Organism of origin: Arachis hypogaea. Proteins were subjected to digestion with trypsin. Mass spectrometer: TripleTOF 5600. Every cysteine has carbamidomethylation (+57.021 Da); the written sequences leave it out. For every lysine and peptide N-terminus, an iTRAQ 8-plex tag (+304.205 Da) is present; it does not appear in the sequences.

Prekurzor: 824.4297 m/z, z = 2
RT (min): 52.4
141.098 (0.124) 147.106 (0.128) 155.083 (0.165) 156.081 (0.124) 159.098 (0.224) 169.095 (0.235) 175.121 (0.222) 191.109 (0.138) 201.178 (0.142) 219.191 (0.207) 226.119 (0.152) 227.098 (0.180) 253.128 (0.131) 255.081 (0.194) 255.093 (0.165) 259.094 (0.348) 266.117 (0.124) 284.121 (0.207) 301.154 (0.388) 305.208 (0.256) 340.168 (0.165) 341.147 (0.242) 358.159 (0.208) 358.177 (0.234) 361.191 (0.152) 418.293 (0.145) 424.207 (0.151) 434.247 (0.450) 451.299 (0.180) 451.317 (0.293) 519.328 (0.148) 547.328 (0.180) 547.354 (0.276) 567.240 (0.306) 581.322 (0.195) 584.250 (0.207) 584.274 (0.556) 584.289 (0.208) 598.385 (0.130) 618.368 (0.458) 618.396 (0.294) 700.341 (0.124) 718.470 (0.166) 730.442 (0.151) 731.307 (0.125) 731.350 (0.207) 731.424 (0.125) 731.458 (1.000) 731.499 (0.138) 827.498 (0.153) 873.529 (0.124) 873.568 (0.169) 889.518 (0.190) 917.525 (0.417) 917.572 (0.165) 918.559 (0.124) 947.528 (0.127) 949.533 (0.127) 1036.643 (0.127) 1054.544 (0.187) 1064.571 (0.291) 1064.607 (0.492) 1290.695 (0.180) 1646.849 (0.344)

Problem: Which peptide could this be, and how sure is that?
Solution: EIALWFPEGPAN 0.99

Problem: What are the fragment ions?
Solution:
m/z 731.458: b(4)
m/z 584.274: y(6)
m/z 1064.607: b(6)
m/z 618.368: b(3)
m/z 434.247: b(1)
m/z 917.525: b(5)
m/z 301.154: y(3)
m/z 567.240: y(6)-NH3
m/z 341.147: y(4)-NH3
m/z 358.177: y(4)
m/z 284.121: y(3)-NH3
m/z 731.350: y(7)
m/z 1290.695: b(8)
m/z 226.119: int GPA

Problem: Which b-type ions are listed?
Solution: b1, b3, b4, b5, b6 and b8.

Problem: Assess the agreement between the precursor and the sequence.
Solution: From the calculated m/z, 824.4378, an error of -9.9 ppm follows.

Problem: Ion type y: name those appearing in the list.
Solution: y3, y4, y6 and y7.